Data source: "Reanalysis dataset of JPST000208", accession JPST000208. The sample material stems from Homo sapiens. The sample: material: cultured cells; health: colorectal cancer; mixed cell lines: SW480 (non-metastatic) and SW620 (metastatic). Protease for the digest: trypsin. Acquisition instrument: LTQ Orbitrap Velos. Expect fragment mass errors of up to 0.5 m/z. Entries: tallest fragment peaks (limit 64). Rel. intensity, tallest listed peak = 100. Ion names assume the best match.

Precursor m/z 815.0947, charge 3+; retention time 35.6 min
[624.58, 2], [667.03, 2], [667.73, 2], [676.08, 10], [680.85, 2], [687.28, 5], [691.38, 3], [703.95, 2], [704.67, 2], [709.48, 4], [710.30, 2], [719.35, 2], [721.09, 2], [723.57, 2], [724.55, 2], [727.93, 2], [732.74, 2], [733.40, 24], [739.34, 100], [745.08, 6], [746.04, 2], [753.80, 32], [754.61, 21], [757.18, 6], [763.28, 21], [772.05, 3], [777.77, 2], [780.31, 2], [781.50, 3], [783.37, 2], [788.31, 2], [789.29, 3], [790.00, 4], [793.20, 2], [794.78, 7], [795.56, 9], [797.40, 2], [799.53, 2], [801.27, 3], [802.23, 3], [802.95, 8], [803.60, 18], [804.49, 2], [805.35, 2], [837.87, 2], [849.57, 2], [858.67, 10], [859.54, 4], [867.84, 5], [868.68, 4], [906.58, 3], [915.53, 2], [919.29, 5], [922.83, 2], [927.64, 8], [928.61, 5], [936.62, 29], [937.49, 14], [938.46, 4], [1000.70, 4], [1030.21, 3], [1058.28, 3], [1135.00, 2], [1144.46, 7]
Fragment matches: 691.38 = b6-H2O, 709.48 = b6, 710.30 = b6 13C, 739.34 = y20^3+, 753.80 = y14^2+, 936.62 = y17^2+, 1000.70 = y18^2+
Peptide: LDSQKHIDFSLRSPYGGGRPGR [probable]
Modified residues: none; Formula: C106H167N35O32; Calculated mass: 2442.2516 Da; Mass error: +4.3 ppm; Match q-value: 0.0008; Protein match: Small ribosomal subunit protein uS4 (RPS9, P46781); Location: 151-172; Protein's organism: Homo sapiens; Precursor neutral mass: 2442.262 Da; Residues the ladder does not order: L1-D2, S3-Q4, I7-D8, F9-R22